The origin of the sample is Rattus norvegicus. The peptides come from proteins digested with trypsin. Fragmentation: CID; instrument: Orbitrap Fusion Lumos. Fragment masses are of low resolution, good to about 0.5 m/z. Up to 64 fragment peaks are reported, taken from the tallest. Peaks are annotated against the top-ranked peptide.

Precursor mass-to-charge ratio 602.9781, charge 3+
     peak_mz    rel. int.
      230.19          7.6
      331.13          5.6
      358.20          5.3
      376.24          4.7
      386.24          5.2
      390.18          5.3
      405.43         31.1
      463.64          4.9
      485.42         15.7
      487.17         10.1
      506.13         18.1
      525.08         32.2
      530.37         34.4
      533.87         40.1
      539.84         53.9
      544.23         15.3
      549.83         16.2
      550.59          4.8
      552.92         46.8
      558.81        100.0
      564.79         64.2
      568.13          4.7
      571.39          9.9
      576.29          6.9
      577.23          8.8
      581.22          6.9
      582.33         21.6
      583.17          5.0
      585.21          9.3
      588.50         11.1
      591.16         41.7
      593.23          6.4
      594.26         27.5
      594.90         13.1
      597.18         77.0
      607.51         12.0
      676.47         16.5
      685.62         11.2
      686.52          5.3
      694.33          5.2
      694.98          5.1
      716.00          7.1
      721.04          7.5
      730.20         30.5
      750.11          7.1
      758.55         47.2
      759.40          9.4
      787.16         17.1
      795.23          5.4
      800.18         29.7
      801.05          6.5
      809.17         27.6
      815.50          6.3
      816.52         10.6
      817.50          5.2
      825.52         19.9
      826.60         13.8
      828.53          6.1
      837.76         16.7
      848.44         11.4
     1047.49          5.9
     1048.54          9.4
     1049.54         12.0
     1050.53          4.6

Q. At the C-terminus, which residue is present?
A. Residue: aspartate (D).

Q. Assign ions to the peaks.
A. y4-H2O 331.13, a1 358.20, b1 386.24, b6+++ 405.43, b4++ 485.42, b9+++ 487.17, b10+++ 506.13, b11+++ 539.84, b5++ 549.83, b12+++ 558.81, y7-H2O 576.29, y7 594.26, prec-H2O+++ 597.18, b6++ 607.51, b8-H2O++ 685.62, b8++ 694.33, b9-H2O++ 721.04, b9++ 730.20, b10++ 758.55, b11-H2O++ 800.18, b11++ 809.17, b12-H2O++ 828.53, b12++ 837.76

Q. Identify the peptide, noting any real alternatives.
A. (+229.16)-RPK(+229.16)EEDSSAGTGD
Reliability: 0.99
Also possible: none

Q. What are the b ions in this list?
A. b1, b4, b5, b6, b8, b9, b10, b11 and b12.

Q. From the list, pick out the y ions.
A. y7.

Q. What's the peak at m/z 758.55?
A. m/z 758.55 represents b10++, namely the first 10 residues (RPKEEDSSAG), charge 2+.